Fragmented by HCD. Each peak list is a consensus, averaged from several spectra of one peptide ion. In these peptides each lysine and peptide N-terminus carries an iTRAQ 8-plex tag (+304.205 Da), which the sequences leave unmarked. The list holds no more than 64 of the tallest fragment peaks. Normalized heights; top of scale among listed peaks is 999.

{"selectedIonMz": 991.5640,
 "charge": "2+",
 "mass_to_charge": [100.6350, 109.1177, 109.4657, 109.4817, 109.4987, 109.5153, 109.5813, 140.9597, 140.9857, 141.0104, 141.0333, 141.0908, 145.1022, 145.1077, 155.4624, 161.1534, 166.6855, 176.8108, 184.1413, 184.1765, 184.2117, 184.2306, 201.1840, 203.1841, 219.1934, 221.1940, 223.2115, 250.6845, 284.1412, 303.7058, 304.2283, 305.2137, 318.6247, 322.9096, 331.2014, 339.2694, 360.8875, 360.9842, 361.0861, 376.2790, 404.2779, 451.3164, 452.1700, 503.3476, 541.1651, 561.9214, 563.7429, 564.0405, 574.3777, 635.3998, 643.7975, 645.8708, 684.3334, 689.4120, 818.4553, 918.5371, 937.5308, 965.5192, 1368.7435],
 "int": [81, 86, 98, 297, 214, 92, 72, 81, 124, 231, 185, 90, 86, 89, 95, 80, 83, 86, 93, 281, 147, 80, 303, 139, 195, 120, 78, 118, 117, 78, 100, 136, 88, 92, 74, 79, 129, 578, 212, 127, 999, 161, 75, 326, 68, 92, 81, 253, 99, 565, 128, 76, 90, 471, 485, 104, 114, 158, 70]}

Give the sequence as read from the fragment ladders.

The neutral mass is 1981.113 Da for the 2+ precursor at m/z 991.5640.

y fragments, read from the C-terminus, starting with one water and one proton (19.018):
y1 451.3164: +432.2986 = K(+304.21)
y3 635.3998: +184.0834 = tentatively P + S, order unknown
y5 918.5371: +283.1373 = tentatively P + W, order unknown
MH+ - last y ion: 1063.58 = an unresolved gap

Beginning at a proton (1.007), read the b ions from the N-terminus:
b1 404.2779: +403.2706 = V with the terminal +304.21
b2 503.3476: +99.0697 = V
b3 574.3777: +71.0301 = A
b4 689.4120: +115.0343 = D
b5 818.4553: +129.0433 = E
b6 965.5192: +147.0639 = F

Given the precursor mass, the b ion at 965.5192 and the y ion at 918.5371 break bonds that are 99.07 apart: V

These singly charged ions give only part of the sequence: VVADEFV<283.1373><184.0834>K.

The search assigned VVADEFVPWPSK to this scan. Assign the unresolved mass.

The gap of 283.1373 is PW, calculated 283.132.
The gap of 184.0834 is PS, calculated 184.085.
The whole peptide comes to 1981.113 Da, against 1981.113 measured.

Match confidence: 99%
Peak annotations: 451.3164: y1, 635.3998: y3, 918.5371: y5, 404.2779: b1, 503.3476: b2, 574.3777: b3, 689.4120: b4, 818.4553: b5, 965.5192: b6, 937.5308: a6, 305.2137: cleaved tag